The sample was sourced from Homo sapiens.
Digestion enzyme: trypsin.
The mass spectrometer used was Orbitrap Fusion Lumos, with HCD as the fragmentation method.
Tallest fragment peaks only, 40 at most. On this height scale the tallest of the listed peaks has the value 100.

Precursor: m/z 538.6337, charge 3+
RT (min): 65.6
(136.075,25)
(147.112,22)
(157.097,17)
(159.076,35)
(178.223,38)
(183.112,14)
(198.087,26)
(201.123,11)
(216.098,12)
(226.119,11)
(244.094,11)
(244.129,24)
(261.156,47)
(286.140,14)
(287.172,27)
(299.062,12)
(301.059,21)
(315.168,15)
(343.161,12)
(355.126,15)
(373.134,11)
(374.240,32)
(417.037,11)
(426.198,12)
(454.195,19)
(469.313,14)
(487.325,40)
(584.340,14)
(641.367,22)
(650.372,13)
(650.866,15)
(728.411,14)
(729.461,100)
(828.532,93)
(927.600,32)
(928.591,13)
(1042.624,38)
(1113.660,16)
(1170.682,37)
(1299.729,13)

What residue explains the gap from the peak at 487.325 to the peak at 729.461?
With a residue mass of 242.138, lysine (K) with a diglycine remnant of ubiquitin matches the gap of 242.136.

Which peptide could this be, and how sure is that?
ASGVEGADVVK[+114.0429]LLNK
Match probability: 99%

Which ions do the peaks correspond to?
m/z 729.461: y5
m/z 828.532: y6
m/z 261.156: y2
m/z 487.325: y4
m/z 1042.624: y8
m/z 1170.682: y10
m/z 159.076: b2
m/z 927.600: y7
m/z 374.240: y3
m/z 287.172: a4
m/z 198.087: b3-H2O
m/z 244.129: y2-NH3
m/z 641.367: y11-H2O 2+
m/z 147.112: y1
m/z 157.097: int. GV
m/z 1113.660: y9
m/z 315.168: b4
m/z 728.411: y13 2+
m/z 469.313: y4-H2O
m/z 286.140: int. GVE
m/z 1299.729: y11
m/z 650.372: y11 2+
m/z 216.098: b3
m/z 343.161: int. GVEG
m/z 426.198: b5-H2O
m/z 244.094: int. GAD
m/z 373.134: int. EGAD

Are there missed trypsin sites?
Missed cleavages: none.

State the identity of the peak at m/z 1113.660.
Identity of m/z 1113.660: y9 - the last 9 residues (ADVVKLLNK), charge 1+.